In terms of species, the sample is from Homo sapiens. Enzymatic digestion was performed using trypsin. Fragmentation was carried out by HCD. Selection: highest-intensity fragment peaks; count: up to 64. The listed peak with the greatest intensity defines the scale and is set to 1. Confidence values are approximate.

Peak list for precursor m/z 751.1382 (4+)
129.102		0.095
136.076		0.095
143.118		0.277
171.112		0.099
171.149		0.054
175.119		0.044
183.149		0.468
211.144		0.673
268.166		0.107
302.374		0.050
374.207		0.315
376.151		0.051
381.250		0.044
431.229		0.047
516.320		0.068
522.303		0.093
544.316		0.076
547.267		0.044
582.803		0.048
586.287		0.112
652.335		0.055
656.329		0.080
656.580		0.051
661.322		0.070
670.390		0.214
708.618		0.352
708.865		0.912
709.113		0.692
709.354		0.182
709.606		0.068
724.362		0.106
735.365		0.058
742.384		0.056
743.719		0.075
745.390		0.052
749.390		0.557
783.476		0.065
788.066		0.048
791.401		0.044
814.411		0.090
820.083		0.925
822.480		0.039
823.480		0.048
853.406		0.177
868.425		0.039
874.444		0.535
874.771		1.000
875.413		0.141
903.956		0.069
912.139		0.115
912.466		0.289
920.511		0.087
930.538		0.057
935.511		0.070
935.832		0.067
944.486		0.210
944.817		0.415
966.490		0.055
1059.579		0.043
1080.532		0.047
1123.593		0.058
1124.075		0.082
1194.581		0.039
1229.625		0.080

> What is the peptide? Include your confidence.
GLPLYPDPSRVPGTKTQNNLESDYLAR
Assignment confidence: 99%

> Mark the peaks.
136.076 immonium Y, 143.118 a2, 171.112 b2, 175.119 y1, 268.166 b3, 374.207 int. PLY, 376.151 int. YPD, 381.250 b4, 516.320 a5, 522.303 y4, 544.316 b5, 586.287 int. PLYPD, 708.618 y25^4+, 708.865 y25^4+ M+1, 709.113 y25^4+ M+2, 724.362 y6, 749.390 y20^3+, 820.083 y22^3+, 853.406 y7, 874.444 y23^3+, 874.771 y23^3+ M+1, 903.956 y16^2+, 912.139 y24^3+, 912.466 y24^3+ M+1, 944.486 y25^3+, 944.817 y25^3+ M+1, 966.490 y8, 1080.532 y9, 1123.593 y20^2+, 1194.581 y10, 1229.625 y22^2+